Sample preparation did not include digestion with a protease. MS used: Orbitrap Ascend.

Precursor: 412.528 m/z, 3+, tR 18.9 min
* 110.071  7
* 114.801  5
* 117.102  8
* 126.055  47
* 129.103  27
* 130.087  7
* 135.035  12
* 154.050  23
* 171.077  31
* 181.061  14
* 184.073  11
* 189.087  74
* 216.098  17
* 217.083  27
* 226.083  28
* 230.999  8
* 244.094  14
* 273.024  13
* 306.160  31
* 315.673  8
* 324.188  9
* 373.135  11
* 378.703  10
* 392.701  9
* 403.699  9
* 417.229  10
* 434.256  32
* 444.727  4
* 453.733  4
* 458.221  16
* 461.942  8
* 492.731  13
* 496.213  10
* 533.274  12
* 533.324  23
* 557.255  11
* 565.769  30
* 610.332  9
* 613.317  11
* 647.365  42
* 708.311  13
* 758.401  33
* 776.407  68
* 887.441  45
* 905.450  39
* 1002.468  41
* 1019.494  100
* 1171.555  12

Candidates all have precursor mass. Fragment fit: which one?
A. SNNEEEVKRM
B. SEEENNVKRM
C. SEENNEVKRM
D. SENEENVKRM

(D)

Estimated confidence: 0.99
Fragment ions: y8 1019.494, a2 189.087, y6 776.407, y7-H2O 887.441, y5 647.365, y8-NH3 1002.468, y7 905.450, y6-H2O 758.401, y3 434.256, y2 306.160, y9-H2O++ 565.769, int(EN-H2O) 226.083, b2 217.083, y4 533.324, int(EN-CO) 216.098, int(EN) 244.094, int(ENE) 373.135, y3-NH3 417.229, y5++ 324.188, y5-NH3++ 315.673